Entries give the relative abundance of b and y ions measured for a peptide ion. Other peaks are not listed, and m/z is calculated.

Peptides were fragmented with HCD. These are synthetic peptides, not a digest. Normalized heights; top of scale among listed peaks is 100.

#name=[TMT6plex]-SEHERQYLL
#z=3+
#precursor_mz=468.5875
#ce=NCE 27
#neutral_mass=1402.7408
132.102; 16 = y1
245.186; 4 = y2
292.156; 4 = b3^2+
356.677; 1 = b4^2+
434.727; 2 = b5^2+
446.245; 4 = b2
498.757; 18 = b6^2+
580.288; 100 = b7^2+
636.830; 57 = b8^2+
692.409; 2 = y5
821.452; 3 = y6
END

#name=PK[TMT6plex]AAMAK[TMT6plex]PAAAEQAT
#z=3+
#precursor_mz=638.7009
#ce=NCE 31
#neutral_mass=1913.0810
120.066; 7 = y1
191.103; 5 = y2
263.681; 6 = b3^2+
299.200; 7 = b4^2+
319.161; 2 = y3
364.720; 2 = b5^2+
400.239; 1 = b6^2+
455.318; 3 = b2
526.355; 4 = b3
578.867; 100 = b7^2+
597.392; 5 = b4
662.912; 11 = b9^2+
698.431; 19 = b10^2+
728.433; 3 = b5
733.950; 22 = b11^2+
758.368; 5 = y8
798.471; 40 = b12^2+
799.470; 14 = b6
862.500; 19 = b13^2+
898.019; 3 = b14^2+
END

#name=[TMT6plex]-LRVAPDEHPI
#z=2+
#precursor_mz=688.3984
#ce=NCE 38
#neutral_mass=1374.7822
229.155; 100 = y2
366.214; 4 = y3
441.274; 43 = b6^2+
495.256; 4 = y4
499.355; 3 = b2
505.795; 38 = b7^2+
574.325; 49 = b8^2+
598.424; 2 = b3
622.851; 5 = b9^2+
669.461; 3 = b4
881.541; 46 = b6
1010.583; 42 = b7
1147.642; 31 = b8
END

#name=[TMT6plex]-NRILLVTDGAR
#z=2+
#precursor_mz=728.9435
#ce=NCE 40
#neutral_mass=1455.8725
175.119; 38 = y1
246.156; 3 = y2
303.178; 100 = y3
344.213; 5 = b1
418.204; 8 = y4
420.287; 7 = b5^2+
469.821; 2 = b6^2+
500.314; 8 = b2
519.252; 3 = y5
520.345; 3 = b7^2+
557.341; 2 = y10^2+
577.858; 15 = b8^2+
606.369; 3 = b9^2+
613.398; 2 = b3
618.321; 4 = y6
641.888; 3 = b10^2+
726.482; 2 = b4
731.405; 4 = y7
839.566; 4 = b5
844.489; 3 = y8
938.635; 3 = b6
957.573; 5 = y9
1039.682; 2 = b7
1154.709; 16 = b8
END

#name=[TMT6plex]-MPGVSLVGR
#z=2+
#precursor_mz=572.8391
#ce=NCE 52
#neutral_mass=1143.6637
175.119; 100 = y1
232.140; 26 = y2
331.209; 22 = y3
361.211; 99 = b1
444.293; 11 = y4
515.285; 55 = b3
531.325; 9 = y5
614.353; 38 = b4
630.393; 5 = y6
687.415; 12 = y7
701.385; 35 = b5
784.468; 27 = y8
END

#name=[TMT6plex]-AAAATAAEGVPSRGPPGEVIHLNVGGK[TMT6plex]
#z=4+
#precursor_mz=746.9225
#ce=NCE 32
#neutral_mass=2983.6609
301.207; 2 = b1
376.276; 7 = y1
433.297; 10 = y2
443.282; 2 = b3
477.290; 27 = y7^2+
490.319; 63 = y3
514.319; 2 = b4
533.832; 2 = y8^2+
583.366; 2 = y9^2+
589.387; 27 = y4
615.366; 2 = b5
686.403; 10 = b6
691.883; 5 = b13^2+
700.402; 7 = y19^3+
703.430; 71 = y5
720.394; 5 = b14^2+
723.725; 56 = b21^3+
743.417; 5 = y20^3+
757.441; 5 = b7
761.420; 27 = b22^3+
790.775; 5 = y22^3+
799.434; 44 = b23^3+
816.514; 39 = y6
832.457; 24 = b24^3+
851.464; 5 = b25^3+
886.483; 7 = b8
910.479; 39 = b18^2+
943.505; 22 = b9
953.573; 10 = y7
960.013; 63 = b19^2+
972.055; 7 = y17^2+
1016.555; 100 = b20^2+
1042.573; 7 = b10
1085.084; 5 = b21^2+
END

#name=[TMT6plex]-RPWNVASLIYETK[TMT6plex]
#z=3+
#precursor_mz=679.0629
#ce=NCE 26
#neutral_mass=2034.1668
376.276; 23 = y1
385.218; 11 = y4^2+
386.271; 2 = b1
392.227; 2 = b4^2+
441.761; 7 = y5^2+
477.323; 37 = y2
520.796; 20 = b7^2+
577.337; 70 = y8^2+
606.366; 45 = y3
633.880; 100 = b9^2+
715.411; 33 = b10^2+
769.429; 85 = y4
779.933; 37 = b11^2+
830.456; 9 = b12^2+
882.515; 24 = y5
953.552; 3 = b6
995.597; 4 = y6
1040.584; 5 = b7
1082.630; 5 = y7
1153.668; 11 = y8
1266.752; 9 = b9
END

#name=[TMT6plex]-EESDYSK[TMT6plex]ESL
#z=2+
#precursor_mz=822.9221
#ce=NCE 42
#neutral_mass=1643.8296
132.102; 1 = y1
359.213; 45 = b1
488.255; 35 = b2
575.287; 11 = b3
649.337; 11 = b7^2+
690.314; 100 = b4
705.434; 13 = y4
713.859; 9 = b8^2+
757.375; 6 = b9^2+
792.466; 18 = y5
853.378; 22 = b5
940.410; 16 = b6
955.530; 20 = y6
1070.557; 4 = y7
1157.589; 7 = y8
1286.631; 5 = y9
END

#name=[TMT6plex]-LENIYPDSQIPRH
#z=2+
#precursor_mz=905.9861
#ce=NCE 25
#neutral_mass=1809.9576
156.077; 7 = y1
343.254; 21 = b1
409.231; 24 = y3
472.297; 27 = b2
522.315; 4 = y4
586.340; 16 = b3
650.373; 1 = y5
699.424; 34 = b4
737.405; 100 = y6
828.451; 48 = b12^2+
852.432; 2 = y7
862.487; 48 = b5
949.485; 37 = y8
1074.567; 66 = b7
1112.548; 21 = y9
1225.632; 5 = y10
1289.657; 4 = b9
1339.675; 10 = y11
1402.742; 12 = b10
1468.718; 9 = y12
END

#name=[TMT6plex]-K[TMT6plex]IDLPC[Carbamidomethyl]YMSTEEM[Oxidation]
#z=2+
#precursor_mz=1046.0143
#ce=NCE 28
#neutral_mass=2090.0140
166.053; 15 = y1
295.096; 20 = y2
424.138; 6 = y3
525.186; 10 = y4
587.428; 13 = b1
593.357; 12 = b6^2+
612.218; 15 = y5
674.889; 33 = b7^2+
700.512; 8 = b2
740.409; 49 = b8^2+
743.259; 8 = y6
783.925; 32 = b9^2+
815.539; 82 = b3
834.449; 25 = b10^2+
898.970; 71 = b11^2+
906.322; 3 = y7
928.623; 59 = b4
963.491; 100 = b12^2+
1025.676; 2 = b5
1163.405; 17 = y9
1185.707; 9 = b6
1276.489; 12 = y10
1348.770; 14 = b7
1479.810; 16 = b8
1566.842; 8 = b9
1667.890; 2 = b10
END

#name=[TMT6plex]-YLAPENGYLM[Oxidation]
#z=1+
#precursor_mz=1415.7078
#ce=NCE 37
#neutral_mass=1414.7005
166.053; 4 = y1
279.137; 5 = y2
393.234; 86 = b1
506.318; 100 = b2
577.355; 86 = b3
674.407; 2 = b4
803.450; 11 = b5
917.493; 9 = b6
974.514; 12 = b7
1137.578; 7 = b8
1250.662; 1 = b9
END

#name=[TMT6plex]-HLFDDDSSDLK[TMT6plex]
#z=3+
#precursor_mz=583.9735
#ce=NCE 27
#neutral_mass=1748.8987
240.660; 3 = b2^2+
245.184; 5 = y2^2+
302.697; 1 = y3^2+
314.194; 6 = b3^2+
346.213; 3 = y4^2+
367.229; 17 = b1
371.708; 28 = b4^2+
376.276; 100 = y1
389.729; 2 = y5^2+
429.221; 32 = b5^2+
480.313; 25 = b2
486.735; 95 = b6^2+
489.360; 62 = y2
530.251; 44 = b7^2+
573.767; 4 = b8^2+
604.387; 46 = y3
627.382; 11 = b3
631.280; 46 = b9^2+
687.822; 2 = b10^2+
691.419; 28 = y4
742.409; 8 = b4
778.451; 9 = y5
857.435; 5 = b5
893.478; 3 = y6
972.462; 8 = b6
1008.505; 2 = y7
1059.495; 3 = b7
1123.532; 2 = y8
1261.553; 3 = b9
END

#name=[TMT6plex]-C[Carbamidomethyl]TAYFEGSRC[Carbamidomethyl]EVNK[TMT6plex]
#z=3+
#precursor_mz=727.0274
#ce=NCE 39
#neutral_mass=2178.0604
376.276; 85 = y1
390.201; 58 = b1
490.319; 71 = y2
491.249; 38 = b2
562.286; 93 = b3
589.387; 58 = y3
589.811; 89 = y8^2+
651.311; 23 = b9^2+
718.430; 31 = y4
725.349; 100 = b4
727.867; 38 = y10^2+
795.848; 16 = b11^2+
809.398; 19 = y11^2+
844.917; 17 = y12^2+
872.417; 45 = b5
878.460; 34 = y5
895.441; 39 = y13^2+
1001.460; 28 = b6
END